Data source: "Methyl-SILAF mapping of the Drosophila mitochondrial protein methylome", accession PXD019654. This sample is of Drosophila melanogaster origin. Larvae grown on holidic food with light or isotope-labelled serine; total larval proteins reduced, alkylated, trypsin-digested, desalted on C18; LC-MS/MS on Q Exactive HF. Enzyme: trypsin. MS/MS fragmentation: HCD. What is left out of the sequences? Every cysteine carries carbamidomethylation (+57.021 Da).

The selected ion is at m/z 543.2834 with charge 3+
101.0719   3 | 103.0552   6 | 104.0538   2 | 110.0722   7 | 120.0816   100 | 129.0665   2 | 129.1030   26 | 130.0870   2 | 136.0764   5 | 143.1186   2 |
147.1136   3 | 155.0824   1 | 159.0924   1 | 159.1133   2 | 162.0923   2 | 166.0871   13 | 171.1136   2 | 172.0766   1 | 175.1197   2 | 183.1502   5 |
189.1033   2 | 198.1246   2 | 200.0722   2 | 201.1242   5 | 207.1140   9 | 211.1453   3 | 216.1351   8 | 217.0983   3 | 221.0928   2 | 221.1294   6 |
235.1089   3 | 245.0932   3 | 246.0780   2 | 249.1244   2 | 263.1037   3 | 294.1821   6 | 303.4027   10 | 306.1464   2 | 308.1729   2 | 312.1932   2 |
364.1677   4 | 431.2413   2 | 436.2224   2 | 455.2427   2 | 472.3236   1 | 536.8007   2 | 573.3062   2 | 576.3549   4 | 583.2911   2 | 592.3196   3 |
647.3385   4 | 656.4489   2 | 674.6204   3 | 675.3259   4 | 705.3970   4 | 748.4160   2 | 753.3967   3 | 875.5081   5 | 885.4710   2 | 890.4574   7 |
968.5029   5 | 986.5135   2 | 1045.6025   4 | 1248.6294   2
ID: SKGYFAVHPLTFNF
Assignment confidence: 0.90
Modified residues: none | Molecular formula: C80H110N18O19 | Monoisotopic mass: 1626.8195 Da | Backbone bonds with an ion: 6 of 13 | Protein: Complex I assembly factor Egm, mitochondrial (Egm, Q5U117) | Species: Drosophila melanogaster | Precursor neutral mass: 1626.828 Da | Order not fixed by the main ion series: S1-K2, G3-Y4, A6-V7, P9-N13
Explained peaks: H immonium (110.0722) | F immonium (120.0816) | Y immonium (136.0764) | AV-CO internal (143.1186) | y1 (166.0871) | AV internal (171.1136) | PL-CO internal (183.1502) | b2-H2O (198.1246) | PL internal (211.1453) | b2 (216.1351) | GY internal (221.0928) | TF-CO internal (221.1294) | TF internal (249.1244) | y2-NH3 (263.1037) | PLT-H2O internal (294.1821) | AVH internal (308.1729) | PLT internal (312.1932) | b4 (436.2224) | FAVH internal (455.2427) | PLTFN internal (573.3062) | b5 (583.2911) | b11-H2O^2 (592.3196) | b7 (753.3967) | b8 (890.4574)